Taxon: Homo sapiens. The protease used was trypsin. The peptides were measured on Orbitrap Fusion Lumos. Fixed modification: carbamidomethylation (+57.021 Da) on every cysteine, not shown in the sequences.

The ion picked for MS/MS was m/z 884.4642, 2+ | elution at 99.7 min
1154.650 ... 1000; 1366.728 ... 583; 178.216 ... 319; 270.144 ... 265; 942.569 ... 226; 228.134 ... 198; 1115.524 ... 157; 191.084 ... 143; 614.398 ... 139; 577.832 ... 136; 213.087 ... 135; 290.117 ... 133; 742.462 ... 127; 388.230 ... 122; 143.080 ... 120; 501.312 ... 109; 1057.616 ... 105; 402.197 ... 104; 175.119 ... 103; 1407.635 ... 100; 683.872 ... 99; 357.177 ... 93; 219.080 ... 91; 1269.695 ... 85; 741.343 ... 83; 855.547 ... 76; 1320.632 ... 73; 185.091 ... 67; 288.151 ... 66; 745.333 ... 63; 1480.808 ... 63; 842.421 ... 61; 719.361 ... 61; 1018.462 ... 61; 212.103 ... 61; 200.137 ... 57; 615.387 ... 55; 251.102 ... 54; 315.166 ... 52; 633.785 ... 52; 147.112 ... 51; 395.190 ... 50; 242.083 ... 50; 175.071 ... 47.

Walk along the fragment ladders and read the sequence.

The neutral mass is 1766.914 Da for the 2+ precursor at m/z 884.4642.

Take water plus a proton (19.018) as the start and read the y series from the C-terminus:
y1 175.119: +156.101 = R
y3 388.230: +213.111 = possibly G + R, or N + V
y4 501.312: +113.082 = L/I
y5 614.398: +113.086 = L/I
y6 742.462: +128.064 = Q
y7 855.547: +113.085 = L/I
y8 942.569: +87.022 = S
y9 1057.616: +115.047 = D
y10 1154.650: +97.034 = P
y11 1269.695: +115.045 = D
y12 1366.728: +97.033 = P
Delta (MH+ - last y): 401.19 = residues not identified by this step

Starting from a proton (1.007), the b series reads from the N-terminus:
b2 175.071: +174.064 = maybe S + S
b3 288.151: +113.080 = L/I
b4 402.197: +114.046 = N

Together the steps give [174.064]LNPDPDSLQLL[213.111]R, with each open stretch written as its mass. I and L are not distinguished.

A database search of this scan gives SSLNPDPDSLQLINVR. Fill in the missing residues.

174.064: SS, 174.064 by calculation
213.111: NV, 213.111 by calculation
The peptide's calculated mass is 1766.916 Da.

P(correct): 0.99
Peak annotations:
175.07 b2
175.12 y1
185.09 int(PD-CO)
212.10 int(NP)
213.09 int(PD)
228.13 int(LN)
270.14 b3-H2O
288.15 b3
315.17 int(SLN)
388.23 y3
402.20 b4
501.31 y4
577.83 y10 2+
614.40 y5
683.87 y12 2+
742.46 y6
855.55 y7
942.57 y8
1057.62 y9
1154.65 y10
1269.70 y11
1366.73 y12